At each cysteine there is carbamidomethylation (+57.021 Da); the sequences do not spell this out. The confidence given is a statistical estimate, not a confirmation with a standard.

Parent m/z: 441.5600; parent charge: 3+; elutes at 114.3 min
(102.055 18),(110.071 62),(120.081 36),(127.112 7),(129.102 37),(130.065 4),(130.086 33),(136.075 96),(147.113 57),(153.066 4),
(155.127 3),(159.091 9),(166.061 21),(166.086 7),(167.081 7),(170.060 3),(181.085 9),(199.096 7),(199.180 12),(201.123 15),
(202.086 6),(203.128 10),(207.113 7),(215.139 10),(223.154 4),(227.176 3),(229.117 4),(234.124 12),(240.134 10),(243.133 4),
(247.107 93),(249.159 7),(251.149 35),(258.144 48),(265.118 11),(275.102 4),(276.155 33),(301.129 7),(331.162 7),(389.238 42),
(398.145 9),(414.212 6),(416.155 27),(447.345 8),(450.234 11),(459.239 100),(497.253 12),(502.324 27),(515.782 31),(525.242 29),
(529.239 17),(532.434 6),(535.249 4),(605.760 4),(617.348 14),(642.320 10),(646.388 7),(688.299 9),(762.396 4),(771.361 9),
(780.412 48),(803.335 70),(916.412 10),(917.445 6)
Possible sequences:
#1 EYIHYDLLEK, 0.99
PTMs: none
Measured neutral mass: 1321.658 Da
Peak identities: y1 147.11, y2 276.16, y3 389.24, y4 502.32, y5 617.35, y6 780.41, y7^2 459.24, y8^2 515.78, y1-H2O 129.10, y1-NH3 130.09, y2-H2O 258.14, y6-H2O 762.40, y7-H2O^2 450.23, b2-H2O 275.10, b4-H2O 525.24, b6-H2O 803.34, b7-H2O 916.41, a1 102.06, a2 265.12, int. LL-CO 199.18, int. DL-CO 201.12, int. LE-CO 215.14, int. IH-CO 223.15, int. LL 227.18, int. DL 229.12, int. LE 243.13, int. IH 251.15, int. HY 301.13, int. YIH 414.21, int. HYD 416.16, int. IHYD 529.24, imm H 110.07, imm Y 136.08

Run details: The specimen is from Homo sapiens. Dissociation method: HCD.